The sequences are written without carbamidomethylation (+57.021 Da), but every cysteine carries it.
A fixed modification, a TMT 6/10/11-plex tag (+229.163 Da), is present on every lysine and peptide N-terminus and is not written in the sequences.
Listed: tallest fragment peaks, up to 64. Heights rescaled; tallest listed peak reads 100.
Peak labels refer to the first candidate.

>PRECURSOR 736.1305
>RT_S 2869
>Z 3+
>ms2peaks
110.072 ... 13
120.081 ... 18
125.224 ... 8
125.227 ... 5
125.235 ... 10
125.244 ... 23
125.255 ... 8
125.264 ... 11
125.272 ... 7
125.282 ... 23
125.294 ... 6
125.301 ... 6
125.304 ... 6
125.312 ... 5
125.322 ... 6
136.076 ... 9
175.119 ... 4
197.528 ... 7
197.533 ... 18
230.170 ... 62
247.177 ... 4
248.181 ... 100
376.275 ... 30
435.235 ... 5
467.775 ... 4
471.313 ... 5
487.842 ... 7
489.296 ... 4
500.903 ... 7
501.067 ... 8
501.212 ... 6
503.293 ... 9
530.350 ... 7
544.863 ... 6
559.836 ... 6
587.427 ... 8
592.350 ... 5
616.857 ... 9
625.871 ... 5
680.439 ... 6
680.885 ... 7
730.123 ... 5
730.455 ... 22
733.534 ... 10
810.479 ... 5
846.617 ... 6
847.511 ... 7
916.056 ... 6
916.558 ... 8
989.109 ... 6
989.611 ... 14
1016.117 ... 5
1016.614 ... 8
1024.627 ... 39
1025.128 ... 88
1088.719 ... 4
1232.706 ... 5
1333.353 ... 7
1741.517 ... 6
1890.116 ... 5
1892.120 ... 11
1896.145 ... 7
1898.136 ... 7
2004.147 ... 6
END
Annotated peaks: 376.28: y1; 733.53: y2; 846.62: y3; 487.84: y4²⁺; 1088.72: y5; 544.86: y5²⁺; 680.44: y8²⁺; 810.48: y10²⁺; 587.43: b1; 847.51: b3; 467.78: b4²⁺; 503.29: b5²⁺; 559.84: b6²⁺; 1232.71: b7; 616.86: b7²⁺; 680.89: b8²⁺; 916.06: b10²⁺; 730.12: parent-H2O³⁺; 730.46: parent-NH3³⁺; 230.17: intact tag; 916.56: b10²⁺ isotope
Potential peptides:
  KMESALNQLKK	99%
PTMs: only the fixed ones
Calculated monoisotopic mass: 2205.3690 Da
Matched intensity: 29%
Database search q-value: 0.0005
From protein: Transaldolase (taldo1, A0A8C5D3T3)
Residues whose order the peaks leave open: M2-E3

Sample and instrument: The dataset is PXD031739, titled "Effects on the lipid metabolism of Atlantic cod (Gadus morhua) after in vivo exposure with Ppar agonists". Sample origin: Gadus morhua. Liver lysed in urea, trypsin digested, TMT 10-plex labelled, high-pH reversed-phase fractionated into 8 fractions, 2-hour nano-LC gradient, Q Exactive HF. Experimental condition: material: liver. Cleavage enzyme: trypsin. Tandem mass spectra were obtained by HCD.